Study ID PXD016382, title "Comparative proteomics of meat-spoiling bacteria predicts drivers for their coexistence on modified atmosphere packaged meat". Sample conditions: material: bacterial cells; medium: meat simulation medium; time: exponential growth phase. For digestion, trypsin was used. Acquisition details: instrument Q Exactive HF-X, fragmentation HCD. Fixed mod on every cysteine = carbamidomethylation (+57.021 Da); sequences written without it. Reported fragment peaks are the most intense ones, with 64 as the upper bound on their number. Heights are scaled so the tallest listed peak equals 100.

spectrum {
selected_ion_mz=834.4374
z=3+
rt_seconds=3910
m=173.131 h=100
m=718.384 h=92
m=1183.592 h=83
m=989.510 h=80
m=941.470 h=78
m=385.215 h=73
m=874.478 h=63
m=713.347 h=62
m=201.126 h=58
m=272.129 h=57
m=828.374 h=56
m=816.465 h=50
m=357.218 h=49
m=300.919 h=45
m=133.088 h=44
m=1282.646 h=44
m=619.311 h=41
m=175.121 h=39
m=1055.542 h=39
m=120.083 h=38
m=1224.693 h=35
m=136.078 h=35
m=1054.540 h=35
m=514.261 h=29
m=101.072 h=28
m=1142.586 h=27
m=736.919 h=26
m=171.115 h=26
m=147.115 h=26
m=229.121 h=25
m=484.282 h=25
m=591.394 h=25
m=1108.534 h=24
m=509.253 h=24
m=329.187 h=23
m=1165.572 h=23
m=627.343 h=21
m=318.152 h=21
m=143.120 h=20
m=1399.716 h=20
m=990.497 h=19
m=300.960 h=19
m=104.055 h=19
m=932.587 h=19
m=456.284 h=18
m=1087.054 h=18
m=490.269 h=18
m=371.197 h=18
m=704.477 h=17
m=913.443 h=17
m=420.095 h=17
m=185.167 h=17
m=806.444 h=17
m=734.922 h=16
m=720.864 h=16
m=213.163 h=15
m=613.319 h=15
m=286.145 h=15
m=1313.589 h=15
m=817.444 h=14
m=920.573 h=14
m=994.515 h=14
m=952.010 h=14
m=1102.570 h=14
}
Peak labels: 175.121: y1+ +R, 490.269: y4+ +DVT, 619.311: y5+ +E, 718.384: y6+ +V, 817.444: y7+ +V, 874.478: y8+ +G, 989.510: y9+ +D, 1102.570: y10+ +I, 1087.054: y20++, 201.126: b2+ +SI, 329.187: b3+ +Q, 1399.716: b13+, 1142.586: y21-NH3++, 173.131: a2+, 272.129: internal DGV, 286.145: internal IDG, 371.197: internal DGVV, 385.215: internal IDGV, 101.072: immonium Q, 120.083: immonium F
Match: SIQADTVLHEFSAIDGVVEDVTR - highly likely
PTMs: none
Elemental formula: C108H173N29O39
Precursor mass error: +18.3 ppm
Cleavages seen: 10 of 22
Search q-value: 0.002
Organism: Brochothrix thermosphacta
Termini: one end was not made by the enzyme